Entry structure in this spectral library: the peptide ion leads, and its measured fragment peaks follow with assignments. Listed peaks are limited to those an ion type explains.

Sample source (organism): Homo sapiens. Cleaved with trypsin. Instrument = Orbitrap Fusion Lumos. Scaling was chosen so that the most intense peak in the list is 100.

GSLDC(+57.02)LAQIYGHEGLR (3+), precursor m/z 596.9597
<peaks>
145.0599,7 <b2>
175.1182,12 <y1>
240.1335,18 <b3-H2O>
313.1863,15 <LAQ internal>
334.6775,7 <y6 2+>
345.1591,9 <C(+57.02)LA internal>
345.2211,14 <y3>
373.1709,9 <b4>
389.1484,25 <LDC(+57.02) internal>
416.2081,9 <y7 2+>
460.1843,13 <DC(+57.02)LA internal>
472.7504,8 <y8 2+>
474.2646,9 <y4>
527.7728,12 <y9-H2O 2+>
528.2678,19 <y9-NH3 2+>
572.2978,33 <y10 2+>
611.3231,13 <y5>
628.8416,16 <y11 2+>
668.3465,49 <y6>
708.8539,17 <y12 2+>
709.3547,18 <y12 2+ isotope>
766.3660,34 <y13 2+>
831.4080,100 <y7>
944.4923,49 <y8>
1072.5494,35 <y9>
1143.5825,38 <y10>
1256.6691,7 <y11>
</peaks>
Match probability: 0.99

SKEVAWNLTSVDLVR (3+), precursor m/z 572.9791
<peaks>
159.0914,29 <imm. W>
175.1185,22 <y1>
199.1075,28 <b2-NH3>
216.1341,16 <b2>
345.1747,8 <b3>
387.2709,21 <y3>
427.2185,66 <b4-NH3>
444.2454,10 <b4>
502.2985,43 <y4>
515.2820,14 <b5>
601.3658,28 <y5>
688.3978,98 <y6>
789.4448,100 <y7>
798.3837,9 <b7-NH3>
806.4432,21 <y14-H2O 2+>
815.4055,32 <b7>
902.5231,18 <y8>
928.4898,8 <b8>
</peaks>
Match probability: 0.99

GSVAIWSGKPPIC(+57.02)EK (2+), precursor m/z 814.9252
<peaks>
147.1121,11 <y1>
159.0908,5 <imm. W>
186.1226,4 <GK internal>
226.1176,33 <b3-H2O>
226.1546,10 <KP internal>
244.1293,13 <b3>
258.1428,3 <y2-H2O>
287.1712,6 <a4>
297.1545,5 <b4-H2O>
315.1653,58 <b4>
400.2567,6 <a5>
410.2396,10 <b5-H2O>
428.2481,11 <b5>
436.1848,12 <y3>
459.2351,9 <WSGK internal>
601.3060,9 <y10 2+>
614.3269,8 <b6>
646.3193,6 <y5>
693.3609,6 <y12 2+>
693.8642,8 <y12 2+ isotope>
701.3630,4 <b7>
725.3621,5 <y6-H2O>
743.3741,100 <y6>
871.4728,5 <y7>
928.4896,22 <y8>
1015.5202,51 <y9>
1201.5991,60 <y10>
1314.6841,14 <y11>
</peaks>
Match probability: 0.99

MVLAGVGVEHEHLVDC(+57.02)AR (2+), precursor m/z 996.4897
<peaks>
175.1186,46 <y1>
203.1208,71 <a2>
231.1151,59 <b2>
242.1486,22 <LAG internal>
268.1294,23 <GVE-H2O internal>
286.1404,31 <GVE internal>
344.2002,40 <b3>
406.1863,97 <y3>
620.2794,33 <y5>
628.3439,29 <b7>
711.3307,37 <y12 2+>
733.3594,43 <y6>
760.8543,26 <y13 2+>
789.3833,48 <y14 2+>
870.4276,89 <y7>
881.4332,35 <y16 2+>
881.9401,56 <y16 2+ isotope>
987.9701,31 <precursor-NH3 2+>
999.4594,44 <y8>
1136.5237,78 <y9>
1265.5741,72 <y10>
1421.6566,100 <y12>
1577.7379,67 <y14>
1648.7678,37 <y15>
1649.7700,48 <y15 isotope>
</peaks>
Match probability: 0.99

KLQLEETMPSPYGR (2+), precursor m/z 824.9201
<peaks>
175.1190,25 <y1>
214.1541,15 <LQ-CO internal>
232.1381,12 <y2>
242.1497,25 <LQ internal>
242.1840,10 <b2>
370.2429,15 <b3>
492.2528,16 <y4>
676.3398,100 <y6>
695.3317,16 <y12-H2O 2+>
807.3792,31 <y7>
908.4271,41 <y8>
973.5034,13 <b8>
1037.4683,53 <y9>
1166.5112,68 <y10>
1279.6024,79 <y11>
1407.6632,34 <y12>
1520.7227,30 <y13>
</peaks>
Match probability: 0.99

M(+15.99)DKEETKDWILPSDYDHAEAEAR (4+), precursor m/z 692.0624
<peaks>
159.0909,11 <imm. W>
175.1182,8 <y1>
246.1552,22 <y2>
272.1746,8 <WI-CO internal>
274.1178,5 <DW-CO internal>
300.1188,8 <PSD internal>
300.1680,4 <WI internal>
302.1124,10 <DW internal>
392.1897,6 <y7 2+>
415.1956,4 <DWI internal>
446.2356,9 <y4>
454.1956,6 <y12 3+>
497.2112,11 <b8 2+>
520.2090,5 <b4>
531.2401,7 <y9 2+>
575.2759,12 <y5>
578.2065,10 <PSDYD internal>
588.7499,5 <y10 2+>
590.2504,11 <b9 2+>
632.2632,15 <y11 2+>
646.3149,21 <y6>
646.7946,9 <b10 2+>
649.2485,7 <b5>
671.7918,11 <y12-H2O 2+>
680.7914,100 <y12 2+>
728.3286,4 <y13-H2O 2+>
728.8262,5 <y13-NH3 2+>
732.2894,4 <b6-H2O>
737.3327,41 <y13 2+>
783.3727,17 <y7>
793.8832,4 <y14 2+>
878.3942,6 <b7>
898.4008,13 <y8>
993.4197,8 <b8>
1061.4573,9 <y9>
1263.5306,9 <y11>
1292.5864,4 <b10>
1360.5726,15 <y12>
</peaks>
Match probability: 0.99